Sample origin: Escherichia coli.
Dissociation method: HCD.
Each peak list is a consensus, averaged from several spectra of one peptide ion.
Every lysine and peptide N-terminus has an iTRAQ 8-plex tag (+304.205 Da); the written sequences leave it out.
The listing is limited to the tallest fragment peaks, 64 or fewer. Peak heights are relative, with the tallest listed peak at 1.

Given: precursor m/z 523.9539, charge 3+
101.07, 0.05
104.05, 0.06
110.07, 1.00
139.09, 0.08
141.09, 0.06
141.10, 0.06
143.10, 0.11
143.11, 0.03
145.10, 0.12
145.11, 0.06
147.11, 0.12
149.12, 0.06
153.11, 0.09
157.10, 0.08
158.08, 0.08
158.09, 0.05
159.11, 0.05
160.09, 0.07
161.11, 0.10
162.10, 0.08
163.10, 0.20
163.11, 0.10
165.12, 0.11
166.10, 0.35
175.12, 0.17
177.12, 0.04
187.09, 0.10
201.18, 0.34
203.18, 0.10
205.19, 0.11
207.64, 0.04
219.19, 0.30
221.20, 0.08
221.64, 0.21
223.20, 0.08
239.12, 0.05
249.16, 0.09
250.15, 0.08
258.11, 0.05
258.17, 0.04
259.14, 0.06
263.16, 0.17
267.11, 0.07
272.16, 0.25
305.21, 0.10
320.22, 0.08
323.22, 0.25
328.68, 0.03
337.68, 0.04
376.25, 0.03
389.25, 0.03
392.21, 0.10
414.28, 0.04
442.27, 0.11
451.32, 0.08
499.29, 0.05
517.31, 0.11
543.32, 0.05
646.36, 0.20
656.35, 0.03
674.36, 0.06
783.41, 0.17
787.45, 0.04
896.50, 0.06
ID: HTMIHEQITR, probability 99%
Modified residues: only the fixed ones | Monoisotopic mass: 1568.8400 Da | Backbone bonds with an ion: 8 of 9 | Species: Escherichia coli | Residues the ladder does not order: I8-T9
Peak labels:
101.07 immonium Q
104.05 immonium M
110.07 immonium H
158.09 y1-NH3
175.12 y1
221.64 b1++
239.12 int. HE-CO
258.11 int. EQ
259.14 y2-NH3
263.16 b2-H2O++
267.11 int. HE
272.16 b2++
305.21 tag ion
328.68 b3-H2O++
337.68 b3++
389.25 y3
392.21 y6++
414.28 a1
442.27 b1
499.29 y4-H2O
517.31 y4
543.32 b2
646.36 y5
656.35 b3-H2O
674.36 b3
783.41 y6
787.45 b4
896.50 y7